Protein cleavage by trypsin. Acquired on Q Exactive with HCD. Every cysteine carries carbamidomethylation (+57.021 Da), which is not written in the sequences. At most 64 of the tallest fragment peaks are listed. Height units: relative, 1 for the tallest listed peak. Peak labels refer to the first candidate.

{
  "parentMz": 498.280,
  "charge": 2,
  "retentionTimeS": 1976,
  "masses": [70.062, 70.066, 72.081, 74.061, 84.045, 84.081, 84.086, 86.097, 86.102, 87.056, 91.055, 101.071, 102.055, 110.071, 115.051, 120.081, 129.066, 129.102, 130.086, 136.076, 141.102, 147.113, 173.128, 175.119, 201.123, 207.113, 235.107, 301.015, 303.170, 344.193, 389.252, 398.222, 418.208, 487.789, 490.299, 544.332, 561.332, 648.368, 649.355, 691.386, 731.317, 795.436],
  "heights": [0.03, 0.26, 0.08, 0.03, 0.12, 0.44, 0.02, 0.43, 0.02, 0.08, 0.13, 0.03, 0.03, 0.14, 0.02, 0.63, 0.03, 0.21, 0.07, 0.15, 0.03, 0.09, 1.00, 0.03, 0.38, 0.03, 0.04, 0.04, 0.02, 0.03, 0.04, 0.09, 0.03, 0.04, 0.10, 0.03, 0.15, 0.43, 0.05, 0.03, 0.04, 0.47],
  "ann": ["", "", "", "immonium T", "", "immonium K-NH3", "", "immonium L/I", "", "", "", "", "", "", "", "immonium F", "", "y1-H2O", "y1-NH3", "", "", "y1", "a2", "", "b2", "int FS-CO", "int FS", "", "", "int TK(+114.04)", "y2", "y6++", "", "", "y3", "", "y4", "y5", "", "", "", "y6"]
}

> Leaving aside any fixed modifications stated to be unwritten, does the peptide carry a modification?
Reportable modification: yes; a diglycine remnant of ubiquitin on K7.

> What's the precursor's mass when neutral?
That works out to 994.545 Da: (m/z − 1.00728) × 2.

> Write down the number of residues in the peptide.
Peptide length = 8 residues.

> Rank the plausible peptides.
SLFSATK(+114.04)K
Match confidence: 99%
Alternatives: none close

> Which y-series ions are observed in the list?
y1, y2, y3, y4, y5 and y6.

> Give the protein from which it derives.
Trafficking protein particle complex 8 (Trappc8, A0A286YCX6), residues 384 to 391.

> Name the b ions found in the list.
b2.